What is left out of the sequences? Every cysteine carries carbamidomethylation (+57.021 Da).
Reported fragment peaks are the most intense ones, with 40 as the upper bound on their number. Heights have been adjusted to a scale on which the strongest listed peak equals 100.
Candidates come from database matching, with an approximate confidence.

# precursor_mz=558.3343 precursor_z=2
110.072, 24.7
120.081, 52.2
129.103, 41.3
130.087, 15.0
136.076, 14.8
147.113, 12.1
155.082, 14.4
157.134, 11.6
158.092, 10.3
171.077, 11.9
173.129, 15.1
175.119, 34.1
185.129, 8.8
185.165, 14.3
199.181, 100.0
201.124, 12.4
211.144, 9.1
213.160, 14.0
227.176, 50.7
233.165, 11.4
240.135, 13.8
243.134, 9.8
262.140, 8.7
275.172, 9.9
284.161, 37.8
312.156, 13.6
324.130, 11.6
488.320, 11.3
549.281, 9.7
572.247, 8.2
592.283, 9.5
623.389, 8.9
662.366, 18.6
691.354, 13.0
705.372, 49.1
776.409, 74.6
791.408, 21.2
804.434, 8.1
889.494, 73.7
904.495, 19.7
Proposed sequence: LLLAGCSLLR 99%
PTMs: only the fixed ones
Mass error: +0.7 ppm
Matched intensity: 50%
Cleavages seen: 5 of 9
Protein's organism: Mus musculus
Neutral mass: 1114.654 Da
Ion assignments: [(157.134, "internal LA-CO"), (158.092, "y1-NH3"), (173.129, "internal SL-CO"), (175.119, "y1"), (185.129, "internal LA"), (199.181, "a2"), (201.124, "internal SL"), (227.176, "b2"), (488.320, "y4"), (705.372, "y6"), (776.409, "y7"), (889.494, "y8")]
Likely interfering peptide: VLIEILCTR [z=2] - b2 213.160, y4 549.281, y5 662.366, y6 791.408, y7 904.495

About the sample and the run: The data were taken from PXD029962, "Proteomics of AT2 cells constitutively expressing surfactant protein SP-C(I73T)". Material from Mus musculus was analysed. The sample: strain: C57BL/6J; material: isolated lung alveolar type 2 cells; genotype: Sftpc I73T knock-in (I73T/CreERT). Protein digestion was performed with trypsin. Data were collected with HCD fragmentation on Q Exactive HF.